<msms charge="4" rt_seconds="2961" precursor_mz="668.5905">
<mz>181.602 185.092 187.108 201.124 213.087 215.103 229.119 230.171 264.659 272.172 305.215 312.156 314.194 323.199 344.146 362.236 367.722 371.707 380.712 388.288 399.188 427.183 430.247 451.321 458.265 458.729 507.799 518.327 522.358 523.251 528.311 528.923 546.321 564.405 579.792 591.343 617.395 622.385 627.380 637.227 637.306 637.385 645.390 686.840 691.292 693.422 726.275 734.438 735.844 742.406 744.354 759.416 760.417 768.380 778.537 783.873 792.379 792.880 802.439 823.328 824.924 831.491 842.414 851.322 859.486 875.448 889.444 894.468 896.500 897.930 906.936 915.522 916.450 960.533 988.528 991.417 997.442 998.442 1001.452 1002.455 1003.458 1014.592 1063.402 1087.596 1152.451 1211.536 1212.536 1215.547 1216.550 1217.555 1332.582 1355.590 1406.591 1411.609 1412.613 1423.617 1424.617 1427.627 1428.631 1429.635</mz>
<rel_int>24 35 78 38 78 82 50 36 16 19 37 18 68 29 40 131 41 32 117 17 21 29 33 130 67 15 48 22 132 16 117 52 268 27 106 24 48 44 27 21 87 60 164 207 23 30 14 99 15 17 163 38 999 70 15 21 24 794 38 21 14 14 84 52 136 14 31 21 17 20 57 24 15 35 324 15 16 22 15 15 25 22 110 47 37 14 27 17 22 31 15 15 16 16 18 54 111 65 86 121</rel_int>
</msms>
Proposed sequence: (+304.21)-GPSVDVEVPDVDLEC(+57.02)PDAK(+304.21), carrying a sodium ion in place of a proton (+21.982 Da) at an undetermined site
Probability: 90%
Close rivals: none found
Taxon: Mus musculus
Fragment matches:
  185.092 internal PS
  187.108 internal SV
  201.124 internal VE-CO
  213.087 internal PD
  215.103 internal VD
  229.119 internal VE
  305.215 tag ion
  312.156 internal VPD
  344.146 internal DVE
  362.236 b1
  367.722 y4++
  399.188 internal PSVD
  427.183 internal PDVD
  451.321 y1
  518.327 a3
  522.358 y2
  523.251 y6++
  528.311 b3-H2O
  546.321 b3
  579.792 y7++
  617.395 a4
  627.380 b4-H2O
  637.306 y8++
  637.385 y3
  645.390 b4
  686.840 y9++
  691.292 internal PDVDLE(+21.98)
  734.438 y4
  735.844 y10-NH3++
  742.406 b5-H2O
  744.354 y10++
  760.417 b5
  783.873 y11-H2O++
  792.880 y11++
  831.491 a6
  842.414 y12++
  859.486 b6
  894.468 y5
  897.930 y13-H2O++
  906.936 y13++
  960.533 a7
  988.528 b7
  1087.596 b8

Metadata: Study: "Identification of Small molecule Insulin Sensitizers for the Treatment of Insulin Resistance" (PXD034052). The sample was taken from Mus musculus. Sample conditions: multiplex: pooled TMTpro-16plex channels of mixed experimental conditions. Digestion enzyme: trypsin. Tandem mass spectra were obtained on Orbitrap Eclipse by means of HCD fragmentation.